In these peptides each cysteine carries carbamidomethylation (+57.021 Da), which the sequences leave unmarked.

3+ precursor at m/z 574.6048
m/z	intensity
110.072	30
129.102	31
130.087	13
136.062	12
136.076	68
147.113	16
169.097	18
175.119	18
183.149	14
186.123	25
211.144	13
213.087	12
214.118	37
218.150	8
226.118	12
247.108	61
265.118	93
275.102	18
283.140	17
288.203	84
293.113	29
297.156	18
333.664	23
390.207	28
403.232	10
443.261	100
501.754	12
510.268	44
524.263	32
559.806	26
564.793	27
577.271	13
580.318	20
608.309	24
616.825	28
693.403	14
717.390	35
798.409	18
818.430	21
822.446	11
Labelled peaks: 110.072 = imm. H; 129.102 = y1-H2O; 130.087 = y1-NH3; 136.076 = imm. Y; 147.113 = y1; 186.123 = internal VN-CO; 214.118 = internal VN; 218.150 = y2; 226.118 = internal PGA; 265.118 = a2; 275.102 = b2-H2O; 293.113 = b2; 297.156 = internal PGAA; 443.261 = y5; 510.268 = y10-H3PO4 2+; 559.806 = y11-H3PO4 2+; 580.318 = y6; 616.825 = y12-H3PO4 2+; 693.403 = y7; 822.446 = y8
Sequence: EYVNVS[+79.9663]QELHPGAAK (confident)
PTMs: phosphorylation on S6; Molecular formula: C72H113N20O27P; Intensity explained: 57%; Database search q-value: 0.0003; Organism: Homo sapiens; Precursor neutral mass: 1720.793 Da; Residues the ladder does not order: E1-Y2, V3-Q7, P11-A13

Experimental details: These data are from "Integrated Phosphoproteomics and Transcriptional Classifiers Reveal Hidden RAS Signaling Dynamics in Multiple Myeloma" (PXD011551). The sample analysed here came from Homo sapiens. Experimental condition: health: multiple myeloma; strain: AMO-1; extract: phosphopeptide enrichment (Fe3+-IMAC). Protein cleavage by trypsin. Acquisition: HCD on Q Exactive Plus.